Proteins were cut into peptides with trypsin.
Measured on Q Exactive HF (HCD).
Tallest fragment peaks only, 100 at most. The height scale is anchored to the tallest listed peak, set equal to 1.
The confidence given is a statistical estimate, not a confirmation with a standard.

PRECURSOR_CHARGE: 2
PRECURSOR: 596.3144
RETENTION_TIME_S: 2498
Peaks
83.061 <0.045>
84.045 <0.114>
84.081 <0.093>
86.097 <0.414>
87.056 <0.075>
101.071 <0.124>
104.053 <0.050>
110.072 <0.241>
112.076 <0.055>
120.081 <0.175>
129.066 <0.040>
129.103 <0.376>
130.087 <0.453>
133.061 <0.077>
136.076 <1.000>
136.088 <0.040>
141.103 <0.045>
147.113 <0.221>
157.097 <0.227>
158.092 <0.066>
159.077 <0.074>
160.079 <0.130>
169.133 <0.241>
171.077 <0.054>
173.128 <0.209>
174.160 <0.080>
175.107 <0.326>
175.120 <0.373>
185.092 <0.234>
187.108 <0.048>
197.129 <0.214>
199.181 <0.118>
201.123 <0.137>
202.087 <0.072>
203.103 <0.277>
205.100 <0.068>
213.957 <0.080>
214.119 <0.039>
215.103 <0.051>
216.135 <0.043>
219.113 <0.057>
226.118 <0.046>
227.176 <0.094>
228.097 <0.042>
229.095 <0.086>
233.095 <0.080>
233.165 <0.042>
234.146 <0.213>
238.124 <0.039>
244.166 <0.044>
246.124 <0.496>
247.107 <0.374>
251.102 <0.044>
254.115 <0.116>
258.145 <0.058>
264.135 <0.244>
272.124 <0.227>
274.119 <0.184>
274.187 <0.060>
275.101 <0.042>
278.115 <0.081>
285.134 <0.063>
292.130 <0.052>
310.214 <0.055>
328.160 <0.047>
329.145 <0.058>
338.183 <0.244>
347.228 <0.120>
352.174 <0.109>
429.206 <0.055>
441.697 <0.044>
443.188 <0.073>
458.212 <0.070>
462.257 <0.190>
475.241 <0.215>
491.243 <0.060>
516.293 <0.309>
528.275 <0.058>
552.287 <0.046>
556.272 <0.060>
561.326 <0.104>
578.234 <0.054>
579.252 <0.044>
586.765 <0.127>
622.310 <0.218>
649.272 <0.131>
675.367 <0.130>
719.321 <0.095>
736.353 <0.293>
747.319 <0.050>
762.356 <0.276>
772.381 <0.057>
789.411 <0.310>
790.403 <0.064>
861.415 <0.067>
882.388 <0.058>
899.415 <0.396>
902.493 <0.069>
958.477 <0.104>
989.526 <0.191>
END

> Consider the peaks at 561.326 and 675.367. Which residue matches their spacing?
Observed difference: 114.041. Matching residue: asparagine (N). Residue mass: 114.043.

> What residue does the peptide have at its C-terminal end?
K (lysine).

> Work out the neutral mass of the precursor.
The m/z less the proton mass (1.00728), all multiplied by 2, is 1190.614 Da.

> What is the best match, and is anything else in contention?
TTSLNNVDLSK
Assignment confidence: 0.99

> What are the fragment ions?
mz,ion
147.113,y_1
234.146,y_2
347.228,y_3
462.257,y_4
561.326,y_5
675.367,y_6
338.183,y_6^2+
789.411,y_7
902.493,y_8
989.526,y_9
203.103,b_2
958.477,b_9
129.103,y_1-H2O
130.087,y_1-NH3
216.135,y_2-H2O
772.381,y_7-NH3
185.092,b_2-H2O
272.124,b_3-H2O
175.107,a_2
328.160,internal-NNV
329.145,internal-NVD
429.206,internal-SLNN
443.188,internal-NNVD
84.081,immonium K-NH3
86.097,immonium L/I
87.056,immonium N
Probable co-eluting peptide: QYYNFHYR (2+, m/z 595.77): y_1 175.120, b_2 292.130, y_3 475.241, y_4 622.310, y_5 736.353, y_6 899.415